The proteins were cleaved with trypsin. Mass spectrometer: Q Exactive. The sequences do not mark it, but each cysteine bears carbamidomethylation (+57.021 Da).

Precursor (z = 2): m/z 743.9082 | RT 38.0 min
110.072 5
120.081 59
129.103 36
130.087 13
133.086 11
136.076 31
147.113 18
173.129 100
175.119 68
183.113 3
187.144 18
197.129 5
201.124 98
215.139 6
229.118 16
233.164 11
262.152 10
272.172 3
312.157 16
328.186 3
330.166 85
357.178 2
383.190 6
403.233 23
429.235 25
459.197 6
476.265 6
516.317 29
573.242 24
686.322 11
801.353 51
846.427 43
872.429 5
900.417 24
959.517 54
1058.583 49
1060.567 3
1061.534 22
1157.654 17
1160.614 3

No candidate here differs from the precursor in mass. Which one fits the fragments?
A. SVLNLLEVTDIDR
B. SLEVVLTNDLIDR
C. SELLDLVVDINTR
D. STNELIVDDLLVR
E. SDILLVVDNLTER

SLEVVLTNDLIDR, labeled B. Matches among the b and y ions: 2 for A, 10 for B, 3 for C, 2 for D and 4 for E.

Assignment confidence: 99%
Ions assigned: {"a2": 173.129, "b2": 201.124, "b3": 330.166, "y1": 175.119, "y8": 959.517, "y9": 1058.583, "y7": 846.427, "y4": 516.317, "b4": 429.235, "y3": 403.233, "int(LT-CO)": 187.144, "y10": 1157.654, "b3-H2O": 312.157, "int(EV)": 229.118, "int(LT)": 215.139, "int(LT-H2O)": 197.129, "b2-H2O": 183.113, "int(EVV)": 328.186}